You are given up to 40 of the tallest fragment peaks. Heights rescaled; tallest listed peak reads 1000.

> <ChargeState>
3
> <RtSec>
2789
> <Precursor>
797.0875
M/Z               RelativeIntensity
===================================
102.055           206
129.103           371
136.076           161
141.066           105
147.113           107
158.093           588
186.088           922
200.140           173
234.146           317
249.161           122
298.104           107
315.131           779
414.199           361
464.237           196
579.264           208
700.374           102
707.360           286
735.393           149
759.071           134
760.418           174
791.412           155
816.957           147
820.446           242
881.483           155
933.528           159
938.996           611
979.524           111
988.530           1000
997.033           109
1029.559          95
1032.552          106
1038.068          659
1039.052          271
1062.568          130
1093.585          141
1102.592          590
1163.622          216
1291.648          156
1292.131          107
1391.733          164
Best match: NAEVVDEIKDITELLKDTESK (0.99)
Mods: none
Molecular formula: C102H173N25O40
Calculated mass: 2388.2272 Da
Error: +5.6 ppm
From protein: Glutamyl-tRNA(Gln) amidotransferase subunit E (gatE, Q6LXT2)
Observed mass: 2388.241 Da
Residues the ladder does not order: D10-I11, T18-E19
Fragment annotation: immonium E (102.055), y1-H2O (129.103), y1 (147.113), a2 (158.093), b2 (186.088), y2 (234.146), b3-NH3 (298.104), b3 (315.131), b4 (414.199), y4 (464.237), y5 (579.264), y6 (707.360), y19+++ (735.393), y20+++ (759.071), y13++ (760.418), parent-NH3+++ (791.412), y14++ (816.957), y7 (820.446), y15++ (881.483), y8 (933.528), y16++ (938.996), y17-H2O++ (979.524), y17++ (988.530), y18-NH3++ (1029.559), y18++ (1038.068), y9 (1062.568), y19-H2O++ (1093.585), y19++ (1102.592), y10 (1163.622), y12 (1391.733)

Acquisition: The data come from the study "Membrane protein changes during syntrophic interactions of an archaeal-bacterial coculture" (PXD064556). Species listed for the study: Nitratidesulfovibrio vulgaris str. Hildenborough and Methanococcus maripaludis S2. Conditions of this sample: material: whole cells; medium: CCMA medium, anaerobic, 37 °C; time: stationary phase. Proteins were proteolysed with trypsin. Spectra from Orbitrap Exploris 480, fragmentation method HCD.